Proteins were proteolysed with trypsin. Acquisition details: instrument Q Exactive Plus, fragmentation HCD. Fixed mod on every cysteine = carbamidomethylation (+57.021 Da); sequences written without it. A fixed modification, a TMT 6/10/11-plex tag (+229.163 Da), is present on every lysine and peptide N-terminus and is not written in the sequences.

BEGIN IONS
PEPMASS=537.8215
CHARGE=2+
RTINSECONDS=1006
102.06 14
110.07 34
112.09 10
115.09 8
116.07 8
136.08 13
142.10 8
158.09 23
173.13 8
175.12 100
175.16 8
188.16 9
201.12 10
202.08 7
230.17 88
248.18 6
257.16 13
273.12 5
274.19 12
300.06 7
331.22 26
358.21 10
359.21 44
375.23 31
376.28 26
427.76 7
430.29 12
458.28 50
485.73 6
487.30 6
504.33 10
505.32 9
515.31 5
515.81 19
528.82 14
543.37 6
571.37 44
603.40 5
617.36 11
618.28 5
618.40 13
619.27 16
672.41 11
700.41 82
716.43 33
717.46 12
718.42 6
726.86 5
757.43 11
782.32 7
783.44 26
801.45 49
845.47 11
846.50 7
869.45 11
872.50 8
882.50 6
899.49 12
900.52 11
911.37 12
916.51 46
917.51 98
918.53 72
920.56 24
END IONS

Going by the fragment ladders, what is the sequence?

Given a precursor m/z of 537.8215 and a charge of 2+, the neutral mass equals 1073.628 Da.

The y ladder begins at 19.018 (water plus a proton) and is read from the C-terminus:
y1 175.12: +156.10 = R
y2 274.19: +99.07 = V
y3 375.23: +101.04 = T
y5 617.36: +242.13 = a mass that would fit E + L/I
y6 716.43: +99.07 = V
Difference between MH+ and the last y ion: 358.21 = E with the terminal +229.16

b-ion ladder, read starting at the N-terminus, from a single proton (1.007):
b1 359.21: +358.20 = E with the terminal +229.16
b2 458.28: +99.07 = V
b3 571.37: +113.09 = L/I
b4 700.41: +129.04 = E
b5 801.45: +101.04 = T
b6 900.52: +99.07 = V
What remains between the final b ion and the whole peptide (MH+, less water)? 156.11 = R

EVLETVR, calculated mass 1073.628 Da, is the peptide that was matched. These steps cannot tell L from I.

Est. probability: 0.98
What each peak is: 175.12 (y1); 274.19 (y2); 375.23 (y3); 617.36 (y5); 716.43 (y6); 359.21 (b1); 458.28 (b2); 571.37 (b3); 700.41 (b4); 801.45 (b5); 900.52 (b6); 158.09 (y1-17); 257.16 (y2-17); 358.21 (y3-17); 783.44 (b5-18); 331.22 (a1); 430.29 (a2); 543.37 (a3); 672.41 (a4); 528.82 (precursor-18^2); 173.13 (int(TV-28)); 201.12 (int(TV)); 102.06 (imm(E)); 112.09 (imm(R-17)); 230.17 (tag ion)